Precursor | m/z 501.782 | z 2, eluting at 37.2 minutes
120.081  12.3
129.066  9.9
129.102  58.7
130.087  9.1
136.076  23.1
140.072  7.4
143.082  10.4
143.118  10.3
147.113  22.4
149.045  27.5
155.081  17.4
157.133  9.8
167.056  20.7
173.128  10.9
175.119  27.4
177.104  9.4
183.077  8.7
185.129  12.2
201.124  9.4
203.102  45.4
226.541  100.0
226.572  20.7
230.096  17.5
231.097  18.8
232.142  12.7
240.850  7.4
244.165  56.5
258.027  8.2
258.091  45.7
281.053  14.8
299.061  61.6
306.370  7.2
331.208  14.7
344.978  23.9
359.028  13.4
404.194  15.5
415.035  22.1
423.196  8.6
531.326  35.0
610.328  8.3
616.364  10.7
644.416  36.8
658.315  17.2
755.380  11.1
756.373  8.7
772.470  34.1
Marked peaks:
y1: 175.12
y2: 232.14
y3: 331.21
y5: 531.33
y6: 644.42
y7: 772.47
b2: 231.10
a2: 203.10
Assignment: TEQLSLVGR (high)
Mods: none
Theoretical neutral mass: 1001.5506 Da
Bonds covered: 6 of 8
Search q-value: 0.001
Neutral mass: 1001.549 Da

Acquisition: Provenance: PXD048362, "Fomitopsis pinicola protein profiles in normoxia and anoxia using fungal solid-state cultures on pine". Organism: Fomitopsis pinicola. The sample was digested using trypsin. Acquired on Orbitrap Exploris 480.